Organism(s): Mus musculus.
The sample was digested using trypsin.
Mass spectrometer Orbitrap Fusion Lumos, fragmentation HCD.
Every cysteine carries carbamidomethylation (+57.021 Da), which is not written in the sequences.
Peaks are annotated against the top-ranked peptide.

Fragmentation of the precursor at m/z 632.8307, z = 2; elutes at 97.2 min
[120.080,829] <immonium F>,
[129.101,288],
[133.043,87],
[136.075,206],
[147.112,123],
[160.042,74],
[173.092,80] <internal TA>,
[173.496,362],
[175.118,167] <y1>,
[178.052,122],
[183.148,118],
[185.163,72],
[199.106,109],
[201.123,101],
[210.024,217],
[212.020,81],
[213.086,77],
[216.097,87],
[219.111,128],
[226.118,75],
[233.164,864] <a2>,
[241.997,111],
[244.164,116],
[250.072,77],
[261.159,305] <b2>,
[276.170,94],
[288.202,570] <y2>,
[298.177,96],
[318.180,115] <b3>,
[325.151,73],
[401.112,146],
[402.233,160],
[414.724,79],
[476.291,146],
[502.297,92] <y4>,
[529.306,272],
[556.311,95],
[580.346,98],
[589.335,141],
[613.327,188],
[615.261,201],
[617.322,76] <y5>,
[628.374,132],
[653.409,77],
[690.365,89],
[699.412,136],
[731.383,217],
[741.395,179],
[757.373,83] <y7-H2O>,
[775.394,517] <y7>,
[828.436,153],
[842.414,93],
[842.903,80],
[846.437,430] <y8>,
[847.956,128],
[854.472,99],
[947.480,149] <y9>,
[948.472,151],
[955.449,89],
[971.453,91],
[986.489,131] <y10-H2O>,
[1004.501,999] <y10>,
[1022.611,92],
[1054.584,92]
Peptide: FLGTAGTDVDLR
Confidence: 99%
Not ruled out: n/a
Modifications: none | Calculated monoisotopic mass: 1263.6459 Da | Matched intensity: 46% | Backbone bonds with an ion: 8 of 11 | Protein: FH1/FH2 domain-containing protein 1 (Fhod1, Q6P9Q4) | Position in protein: 313-324 | Organism: Mus musculus | Observed mass: 1263.647 Da | Order taken from the database: F1-L2, G6-T7, V9-D10